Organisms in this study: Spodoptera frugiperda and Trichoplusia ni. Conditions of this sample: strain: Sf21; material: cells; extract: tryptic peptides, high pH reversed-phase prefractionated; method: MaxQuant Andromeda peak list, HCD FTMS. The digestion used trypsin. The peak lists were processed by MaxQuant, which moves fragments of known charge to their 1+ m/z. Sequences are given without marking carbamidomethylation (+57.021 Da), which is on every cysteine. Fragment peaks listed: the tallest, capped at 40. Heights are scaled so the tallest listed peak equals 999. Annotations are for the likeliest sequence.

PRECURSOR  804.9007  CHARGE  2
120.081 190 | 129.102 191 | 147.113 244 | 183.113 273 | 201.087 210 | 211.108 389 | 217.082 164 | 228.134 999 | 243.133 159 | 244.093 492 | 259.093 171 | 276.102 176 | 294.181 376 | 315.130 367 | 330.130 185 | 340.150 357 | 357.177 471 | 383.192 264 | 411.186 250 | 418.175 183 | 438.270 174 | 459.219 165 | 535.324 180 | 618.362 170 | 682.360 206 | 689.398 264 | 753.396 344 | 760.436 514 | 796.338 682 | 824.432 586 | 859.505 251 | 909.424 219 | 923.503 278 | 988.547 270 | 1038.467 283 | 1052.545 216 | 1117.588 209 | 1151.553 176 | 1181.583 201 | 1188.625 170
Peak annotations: {"y1 +K": 147.113, "y2 +F": 294.181, "y4 +QI": 535.324, "y5 +M(+15.99)": 682.360, "y6 +A": 753.396, "y7 +A": 824.432, "y8 +V": 923.503, "y9 +E": 1052.545, "y10 +E": 1181.583, "b2 +LN": 228.134, "b3 +E": 357.177, "y1-H2O": 129.102, "y5-CH4SO": 618.362, "y6-CH4SO": 689.398, "y7-CH4SO": 760.436, "y8-CH4SO": 859.505, "y9-CH4SO": 988.547, "y10-CH4SO": 1117.588, "y11-CH4SO": 1188.625, "b2-NH3": 211.108, "b3-NH3": 340.150, "b4-NH3": 411.186, "b9-H2O": 909.424, "internal EA": 201.087, "internal NE": 244.093, "internal EE": 259.093, "internal M(+15.99)Q": 276.102, "internal NEA": 315.130, "internal EAE": 330.130, "internal AAM(+15.99)Q": 418.175, "imm(F)": 120.081}
Peptide candidates: {"LNEAEEVAAM(+15.99)QIFK": "99%"}
Modified residues: oxidation on M10; Elemental formula: C70H113N17O24S; Monoisotopic mass: 1607.7865 Da; Share of listed intensity explained: 80%; Bonds covered: 11 of 13; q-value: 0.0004; Precursor neutral mass: 1607.787 Da; Order not fixed by the main ion series: L1-N2, Q11-I12